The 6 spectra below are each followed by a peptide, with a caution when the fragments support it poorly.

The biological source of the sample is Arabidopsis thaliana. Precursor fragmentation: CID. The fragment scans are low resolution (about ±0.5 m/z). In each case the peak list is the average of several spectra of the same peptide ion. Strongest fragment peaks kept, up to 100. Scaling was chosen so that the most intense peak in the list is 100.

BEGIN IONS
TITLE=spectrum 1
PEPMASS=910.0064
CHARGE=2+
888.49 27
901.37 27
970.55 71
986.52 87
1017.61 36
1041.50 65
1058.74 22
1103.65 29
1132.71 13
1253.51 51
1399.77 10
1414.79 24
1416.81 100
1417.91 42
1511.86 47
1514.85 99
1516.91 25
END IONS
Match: (itraq8)-VFNLAGLSVEYFR
Confidence in the match: about even
Could also be: none found
Fragment annotation: 970.55 y8, 1041.50 y9, 888.49 b6-18

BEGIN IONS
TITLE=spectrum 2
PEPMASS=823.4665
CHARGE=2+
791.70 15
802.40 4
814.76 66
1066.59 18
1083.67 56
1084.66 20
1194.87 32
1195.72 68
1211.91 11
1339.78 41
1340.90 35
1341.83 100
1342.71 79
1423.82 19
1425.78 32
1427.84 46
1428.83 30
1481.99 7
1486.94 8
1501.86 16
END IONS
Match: (itraq8)-EEGGYEIIK(itraq8)
Confidence in the match: highly likely
Could also be: none found
Cleavages seen: 2 of 8
Fragment annotation: 1083.67 y7, 1195.72 b8, 1066.59 y7-17, 814.76 p-18^2+, 1084.66 y7 isotope

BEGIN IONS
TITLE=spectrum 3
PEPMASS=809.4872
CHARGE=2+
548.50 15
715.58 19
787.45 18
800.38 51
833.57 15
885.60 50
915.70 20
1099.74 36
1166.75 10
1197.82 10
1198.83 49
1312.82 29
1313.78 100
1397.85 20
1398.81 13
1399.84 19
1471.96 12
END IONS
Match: (itraq8)-DVTIVTFSK(itraq8)
Confidence in the match: highly likely
Could also be: none found
Cleavages seen: 3 of 8
Fragment annotation: 885.60 y5, 1099.74 y7, 1198.83 y8, 715.58 b4-18, 915.70 b6-18, 800.38 p-18^2+

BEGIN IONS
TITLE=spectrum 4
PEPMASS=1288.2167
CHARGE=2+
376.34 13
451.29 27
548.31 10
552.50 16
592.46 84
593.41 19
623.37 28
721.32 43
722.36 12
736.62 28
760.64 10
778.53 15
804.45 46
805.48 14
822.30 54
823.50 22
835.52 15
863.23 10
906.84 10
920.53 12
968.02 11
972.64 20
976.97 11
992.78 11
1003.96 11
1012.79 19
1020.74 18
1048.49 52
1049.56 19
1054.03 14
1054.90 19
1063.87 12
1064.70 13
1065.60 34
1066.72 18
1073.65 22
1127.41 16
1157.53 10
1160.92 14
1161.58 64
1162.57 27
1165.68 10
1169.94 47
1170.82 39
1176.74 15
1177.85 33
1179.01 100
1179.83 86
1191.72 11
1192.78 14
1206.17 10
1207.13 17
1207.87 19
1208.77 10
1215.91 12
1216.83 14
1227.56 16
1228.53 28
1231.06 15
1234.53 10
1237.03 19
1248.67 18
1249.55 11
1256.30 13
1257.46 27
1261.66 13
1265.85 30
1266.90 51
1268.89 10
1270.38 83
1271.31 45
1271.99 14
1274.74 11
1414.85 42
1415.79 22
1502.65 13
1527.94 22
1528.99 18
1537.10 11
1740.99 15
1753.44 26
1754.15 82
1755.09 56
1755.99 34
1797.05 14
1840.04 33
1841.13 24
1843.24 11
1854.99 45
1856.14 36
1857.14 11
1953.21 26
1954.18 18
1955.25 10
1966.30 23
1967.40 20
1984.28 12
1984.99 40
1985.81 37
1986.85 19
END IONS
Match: (itraq8)-ATDETPELMPLTHVLATK(itraq8)
Confidence in the match: almost certain
Could also be: none found
Cleavages seen: 13 of 17
Fragment annotation: 451.29 y1, 552.50 y2, 623.37 y3, 736.62 y4, 835.52 y5, 972.64 y6, 1073.65 y7, 1414.85 y10, 1527.94 y11, 1754.15 y13, 1854.99 y14, 1984.28 y15, 992.78 y15^2+, 376.34 b1, 592.46 b3, 721.32 b4, 822.30 b5, 1048.49 b7, 1161.58 b8, 1502.65 b11, 1740.99 b13, 1840.04 b14, 1953.21 b15, 1265.85 y9-18, 804.45 b5-18, 1274.74 b9-18, 593.41 b3 isotope, 722.36 b4 isotope, 805.48 b5-18 isotope, 1049.56 b7 isotope, 1162.57 b8 isotope, 1415.79 y10 isotope, 1528.99 y11 isotope, 1755.09 y13 isotope, 1841.13 b14 isotope, 1856.14 y14 isotope, 1954.18 b15 isotope

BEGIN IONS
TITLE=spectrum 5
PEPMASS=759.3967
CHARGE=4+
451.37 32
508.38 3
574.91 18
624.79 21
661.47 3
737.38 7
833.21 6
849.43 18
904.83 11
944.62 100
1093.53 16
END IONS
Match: (itraq8)-C(cam)DGVIGQLTEDWGETLFSALSK(itraq8)
Confidence in the match: about even
Could also be: none found
Fragment annotation: 451.37 y1, 944.62 y14^2+, 1093.53 y17^2+, 849.43 b5, 624.79 b9^2+

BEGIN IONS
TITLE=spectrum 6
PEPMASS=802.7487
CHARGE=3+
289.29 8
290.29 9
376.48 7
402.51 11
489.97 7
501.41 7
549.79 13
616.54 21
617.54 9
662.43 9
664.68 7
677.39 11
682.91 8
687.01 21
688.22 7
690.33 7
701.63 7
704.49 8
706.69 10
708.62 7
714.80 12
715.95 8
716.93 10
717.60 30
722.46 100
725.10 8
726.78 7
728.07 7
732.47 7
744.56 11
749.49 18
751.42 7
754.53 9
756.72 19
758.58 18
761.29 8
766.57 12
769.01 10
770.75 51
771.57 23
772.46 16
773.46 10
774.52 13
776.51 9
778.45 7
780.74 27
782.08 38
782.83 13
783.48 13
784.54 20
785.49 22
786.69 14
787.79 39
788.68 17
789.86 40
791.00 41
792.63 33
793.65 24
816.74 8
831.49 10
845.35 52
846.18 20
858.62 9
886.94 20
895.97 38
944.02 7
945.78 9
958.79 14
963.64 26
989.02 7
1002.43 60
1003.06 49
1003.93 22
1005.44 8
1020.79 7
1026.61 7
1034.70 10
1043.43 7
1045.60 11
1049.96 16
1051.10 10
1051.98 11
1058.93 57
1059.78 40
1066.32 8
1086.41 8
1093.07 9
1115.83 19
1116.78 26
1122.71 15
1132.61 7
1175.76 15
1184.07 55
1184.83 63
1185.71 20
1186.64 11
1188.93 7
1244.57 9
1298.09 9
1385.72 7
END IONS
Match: (itraq8)-ANPNADASAQQAFVTN(deam)VINR
Confidence in the match: more likely than not
Could also be: (itraq8)-ANPNADASAQQAFVTNVIN(deam)R (less likely)
Fragment annotation under the best match: 289.29 y2, 402.51 y3, 501.41 y4, 616.54 y5, 717.60 y6, 816.74 y7, 963.64 y8, 1034.70 y9, 725.10 y13^2+, 376.48 b1, 701.63 b4, 958.79 b7, 1045.60 b8, 687.01 b11^2+, 722.46 b12^2+, 895.97 b15^2+, 1003.06 b17^2+, 754.53 b5-18, 1116.78 b9 or b19^2+, 617.54 y5 isotope